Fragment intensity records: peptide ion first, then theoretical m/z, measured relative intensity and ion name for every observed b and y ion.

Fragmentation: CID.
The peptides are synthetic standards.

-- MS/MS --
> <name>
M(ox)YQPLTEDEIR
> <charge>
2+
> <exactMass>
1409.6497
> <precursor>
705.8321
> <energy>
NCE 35
m/z       height    assignment
=============================
288.20    200       y2
311.11    1000      b2
417.25    200       y3
439.16    3401      b3
486.75    100       y8++
532.27    500       y4
550.78    400       y9++
649.30    500       b5
661.32    700       y5
750.35    300       b6
762.36    1000      y6
875.45    200       y7
879.39    200       b7
972.50    10000     y8
1100.56   1100      y9
1123.46   100       b9
1236.55   200       b10

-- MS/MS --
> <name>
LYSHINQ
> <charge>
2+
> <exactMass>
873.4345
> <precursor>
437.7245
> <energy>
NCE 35
m/z       height    assignment
=============================
147.08    1700      y1
261.12    1300      y2
277.15    2800      b2
364.19    800       b3
374.20    2100      y3
381.18    2000      y6++
501.25    600       b4
511.26    200       y4
598.29    10000     y5
614.33    1700      b5
728.37    4199      b6
761.36    1600      y6

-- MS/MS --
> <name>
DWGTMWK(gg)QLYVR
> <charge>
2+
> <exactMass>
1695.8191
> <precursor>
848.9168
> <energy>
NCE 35
m/z       height    assignment
=============================
274.19    1000      y2
302.11    300       b2
359.14    300       b3
437.25    2700      y3
460.18    1000      b4
460.77    300       y6++
510.22    100       b7++
550.33    1700      y4
553.81    600       y7++
574.25    500       b8++
591.22    600       b5
619.33    700       y8++
630.80    200       b9++
669.85    2700      y9++
678.39    10000     y5
698.36    6602      y10++
712.33    400       b10++
761.86    300       b11++
777.30    1600      b6
791.40    7998      y11++
920.53    3501      y6
1019.44   1300      b7
1106.61   4900      y7
1147.50   800       b8
1237.65   1400      y8
1260.58   1700      b9
1338.70   400       y9
1395.72   600       y10
1423.65   700       b10
1522.71   1100      b11

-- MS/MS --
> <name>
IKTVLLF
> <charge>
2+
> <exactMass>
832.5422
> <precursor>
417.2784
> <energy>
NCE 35
m/z       height    assignment
=============================
166.09    5098      y1
242.19    1700      b2
278.20    100       b5++
279.17    2100      y2
334.74    900       b6++
343.23    300       b3
392.25    1200      y3
442.30    1200      b4
491.32    100       y4
555.39    2300      b5
592.37    2000      y5
668.47    10000     b6
720.47    900       y6

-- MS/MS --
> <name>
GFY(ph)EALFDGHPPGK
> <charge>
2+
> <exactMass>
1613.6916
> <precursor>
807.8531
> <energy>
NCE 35
m/z       height    assignment
=============================
301.19    900       y3
398.24    8701      y4
427.71    400       y8++
448.13    2500      b3
484.25    400       y9++
519.77    600       y10++
535.30    500       y5
577.17    1300      b4
584.29    300       y11++
592.32    3899      y6
609.24    400       b10++
648.21    2100      b5
657.76    600       b11++
705.81    1400      y12++
707.35    5601      y7
734.80    1500      b13++
761.29    3501      b6
779.34    4700      y13++
854.42    7202      y8
908.36    2200      b7
967.50    3401      y9
1023.39   3401      b8
1038.54   2200      y10
1080.41   700       b9
1167.58   1200      y11
1217.47   10000     b10
1314.52   900       b11
1410.61   200       y12
1411.57   200       b12
1468.59   1100      b13

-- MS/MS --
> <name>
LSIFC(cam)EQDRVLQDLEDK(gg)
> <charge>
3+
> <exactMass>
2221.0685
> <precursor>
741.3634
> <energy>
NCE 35
m/z       height    assignment
=============================
261.16    1100      y1
314.21    200       b3
376.18    1400      y2
431.20    100       y6++
461.28    300       b4
487.74    1000      y7++
505.23    600       y3
575.27    900       b9++
615.33    1100      y9++
618.31    1200      y4
621.31    200       b5
624.81    1400      b10++
672.84    800       y10++
681.35    500       b11++
733.34    600       y5
745.38    200       b12++
801.39    1600      y12++
802.89    1300      b13++
859.43    500       b14++
861.39    1300      y6
878.41    100       b7
881.41    7300      y13++
923.95    500       b15++
954.94    10000     y14++
974.48    1300      y7
981.47    800       b16++
993.43    200       b8
1011.48   3899      y15++
1055.00   5298      y16++
1073.55   300       y8
1149.54   100       b9
1248.60   400       b10
1361.69   300       b11

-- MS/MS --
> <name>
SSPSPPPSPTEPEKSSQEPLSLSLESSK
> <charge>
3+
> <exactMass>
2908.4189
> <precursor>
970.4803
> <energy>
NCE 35
m/z       height    assignment
=============================
850.45    527       y8
923.48    2106      y17++
925.43    1579      b18++
1060.59   2632      y10
1087.05   2106      y20++
1179.09   1579      y22++
1189.63   527       y11
1227.62   4740      y23++
1276.14   10000     y24++
1319.66   2106      y25++
1368.18   1053      y26++

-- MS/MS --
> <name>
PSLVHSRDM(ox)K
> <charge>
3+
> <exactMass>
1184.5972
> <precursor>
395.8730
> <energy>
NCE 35
m/z       height    assignment
=============================
185.09    500       b2
267.66    200       b5++
283.14    200       y4++
294.15    4199      y2
298.18    300       b3
311.17    200       b6++
326.66    100       y5++
444.72    800       y7++
446.74    10000     b8++
501.26    3501      y8++
520.25    400       b9++
534.30    200       b5
544.78    3401      y9++
652.31    200       y5

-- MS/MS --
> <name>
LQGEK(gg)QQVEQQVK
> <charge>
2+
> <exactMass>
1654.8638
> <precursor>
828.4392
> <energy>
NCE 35
m/z       height    assignment
=============================
242.15    200       b2
246.18    200       y2
299.17    100       b3
374.24    700       y3
399.71    100       b6++
428.21    400       b4
502.30    1801      y4
614.84    1700      y9++
631.34    5200      y5
641.82    200       b10++
670.35    1899      b5
679.36    600       y10++
705.85    700       b11++
707.87    10000     y11++
730.41    2800      y6
755.39    1300      b12++
771.90    5400      y12++
798.41    1600      b6
858.47    2500      y7
926.47    1300      b7
986.53    3201      y8
1025.54   3101      b8
1154.58   1801      b9
1228.66   2200      y9
1282.64   900       b10
1357.71   200       y10
1410.70   700       b11
1414.73   2900      y11
1509.77   500       b12

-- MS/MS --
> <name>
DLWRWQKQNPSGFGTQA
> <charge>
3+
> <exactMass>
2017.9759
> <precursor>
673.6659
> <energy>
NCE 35
m/z       height    assignment
=============================
218.11    425       y2
229.12    425       b2
376.18    425       y4
415.20    425       b3
443.22    213       b6++
507.27    425       b7++
523.25    638       y5
567.78    851       y11++
571.30    1489      b4
580.27    1064      y6
628.32    7446      b9++
631.81    1489      y12++
720.36    2128      b11++
724.85    425       y13++
748.87    1064      b12++
757.38    425       b5
764.36    1702      y8
802.90    638       y14++
822.41    7237      b13++
850.92    5320      b14++
878.40    638       y9
885.44    1277      b6
895.94    3831      y15++
901.44    10000     b15++
965.47    4043      b16++

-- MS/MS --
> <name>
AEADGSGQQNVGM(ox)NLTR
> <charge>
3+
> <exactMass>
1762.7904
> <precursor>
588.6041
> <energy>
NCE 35
m/z       height    assignment
=============================
175.12    425       y1
201.09    1489      b2
272.12    425       b3
387.15    638       b4
389.25    425       y3
444.17    425       b5
460.73    425       y8++
503.29    851       y4
524.76    1276      y9++
531.20    851       b6
617.30    425       y11++
650.33    425       y5
689.33    1489      y13++
707.35    3404      y6
716.28    425       b8
746.84    1702      y14++
782.36    10000     y15++
806.42    425       y7
844.34    425       b9
920.46    425       y8
958.39    638       b10

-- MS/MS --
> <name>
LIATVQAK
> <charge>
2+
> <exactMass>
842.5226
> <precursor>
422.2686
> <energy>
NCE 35
m/z       height    assignment
=============================
218.15    100       y2
227.18    3201      b2
298.21    500       b3
346.21    200       y3
365.73    500       y7++
399.26    400       b4
445.28    400       y4
546.32    900       y5
617.36    10000     y6
697.42    100       b7
730.45    200       y7

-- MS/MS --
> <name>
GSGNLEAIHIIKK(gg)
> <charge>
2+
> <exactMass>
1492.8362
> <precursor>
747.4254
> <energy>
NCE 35
m/z       height    assignment
=============================
261.16    5400      y1
316.13    500       b4
389.25    7500      y2
429.21    1400      b5
433.28    4299      y6++
440.22    400       b9++
468.80    500       y7++
496.76    600       b10++
502.33    7900      y3
533.32    800       y8++
553.30    500       b11++
558.25    1500      b6
589.87    2200      y9++
615.42    8101      y4
617.35    3101      b12++
629.29    1500      b7
646.89    2200      y10++
675.40    4299      y11++
718.91    9399      y12++
752.48    2200      y5
865.56    3601      y6
879.43    3899      b9
936.60    6499      y7
992.52    7500      b10
1065.64   5098      y8
1105.60   10000     b11
1178.73   1801      y9
1233.69   6299      b12
1292.77   3401      y10
1349.79   100       y11

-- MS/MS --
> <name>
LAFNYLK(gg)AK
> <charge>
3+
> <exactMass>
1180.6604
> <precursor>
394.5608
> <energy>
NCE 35
m/z       height    assignment
=============================
147.11    300       y1
185.13    1000      b2
218.15    900       y2
230.65    200       y3++
287.19    500       y4++
332.20    200       b3
368.72    400       y5++
425.74    200       y6++
446.24    1100      b4
460.29    10000     y3
482.77    300       b7++
499.28    7798      y7++
518.28    200       b8++
534.80    3501      y8++
573.37    1000      y4
609.30    5298      b5
722.39    200       b6
736.44    200       y5